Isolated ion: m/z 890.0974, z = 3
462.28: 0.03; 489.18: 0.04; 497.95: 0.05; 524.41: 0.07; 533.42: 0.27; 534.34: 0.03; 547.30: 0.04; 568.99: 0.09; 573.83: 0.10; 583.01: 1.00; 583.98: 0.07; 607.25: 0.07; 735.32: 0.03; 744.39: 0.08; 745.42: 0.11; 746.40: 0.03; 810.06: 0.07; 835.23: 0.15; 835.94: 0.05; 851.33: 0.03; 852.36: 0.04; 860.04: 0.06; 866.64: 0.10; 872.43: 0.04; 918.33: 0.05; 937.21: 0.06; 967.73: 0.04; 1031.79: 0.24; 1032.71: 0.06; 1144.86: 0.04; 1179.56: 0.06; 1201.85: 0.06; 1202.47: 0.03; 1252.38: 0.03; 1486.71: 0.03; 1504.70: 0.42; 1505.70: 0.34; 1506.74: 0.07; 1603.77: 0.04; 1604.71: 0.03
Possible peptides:
- HIGEKGTEAAAVPEVELSDQPENTF (99%)
Mods: none | Cleavages seen: 13 of 24 | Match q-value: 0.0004 | From protein: Thyroxine-binding globulin (SERPINA7, P05543) | Position in protein: 356-380 | Observed mass: 2667.270 Da | Order taken from the database: H1-E8, P13-V15, S18-D19, P21-E22
What each peak is: y5 607.25; y6 735.32; y8 937.21; y10 1179.56; y13 1504.70; y14 1603.77; b8 852.36; b9(2+) 462.28; b10(2+) 497.95; b11(2+) 533.42; b12(2+) 583.01; b15(2+) 745.42; b16(2+) 810.06; b17(2+) 866.64; b19(2+) 967.73; b20(2+) 1031.79; b22(2+) 1144.86; b23(2+) 1201.85; b24(2+) 1252.38; y13-18 1486.71; b5-18 547.30; b12-18(2+) 573.83; b24(3+) or b8-17 835.23; y13 isotope 1505.70; y14 isotope 1604.71

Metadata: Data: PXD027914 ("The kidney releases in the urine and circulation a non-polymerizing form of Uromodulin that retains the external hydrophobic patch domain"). Source organism: Homo sapiens. Experimental condition: method: Orbitrap Fusion Lumos, chymotrypsin digest, CID. Protease used: chymotrypsin. The experiment used CID for fragmentation. Fragment m/z values are accurate only to about 0.5.